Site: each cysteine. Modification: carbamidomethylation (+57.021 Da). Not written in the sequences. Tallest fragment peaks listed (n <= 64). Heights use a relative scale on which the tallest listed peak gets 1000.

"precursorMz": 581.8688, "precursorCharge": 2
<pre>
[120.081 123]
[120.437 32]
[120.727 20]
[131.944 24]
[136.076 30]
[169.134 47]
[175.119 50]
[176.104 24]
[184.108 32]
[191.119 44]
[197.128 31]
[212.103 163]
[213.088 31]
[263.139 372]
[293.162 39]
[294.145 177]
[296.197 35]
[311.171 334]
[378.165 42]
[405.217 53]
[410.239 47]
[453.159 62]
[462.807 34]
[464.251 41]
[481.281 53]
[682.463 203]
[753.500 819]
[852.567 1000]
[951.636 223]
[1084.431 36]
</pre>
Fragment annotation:
| m/z | ion |
|---|---|
| 852.567 | y8 |
| 753.500 | y7 |
| 311.171 | b3 |
| 951.636 | y9 |
| 682.463 | y6 |
| 294.145 | b3-NH3 |
| 212.103 | b2 |
| 481.281 | b5 |
| 175.119 | y1 |
| 169.134 | int PV-CO |
| 410.239 | b4 |
| 464.251 | b5-NH3 |
| 293.162 | b3-H2O |
| 296.197 | int PVV |
| 184.108 | a2 |
| 197.128 | int PV |
Likeliest peptide: NPVVAVPVVLR
Assignment confidence: 99%
PTMs: none
Elemental formula: C54H95N15O13
Error: -0.3 ppm
Explained intensity: 78%
Backbone bonds with an ion: 5 of 10
Precursor neutral mass: 1161.723 Da
Stretches of unproven order: N1-P2, V6-L10

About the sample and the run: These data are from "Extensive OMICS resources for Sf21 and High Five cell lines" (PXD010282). The study's record names Spodoptera frugiperda and Trichoplusia ni. Sample details: strain: High Five; material: cells; extract: tryptic peptides, high pH reversed-phase prefractionated; method: MaxQuant Andromeda peak list, HCD FTMS. Proteolysis: trypsin. The software merged each recognised isotope cluster into one peak at charge 1.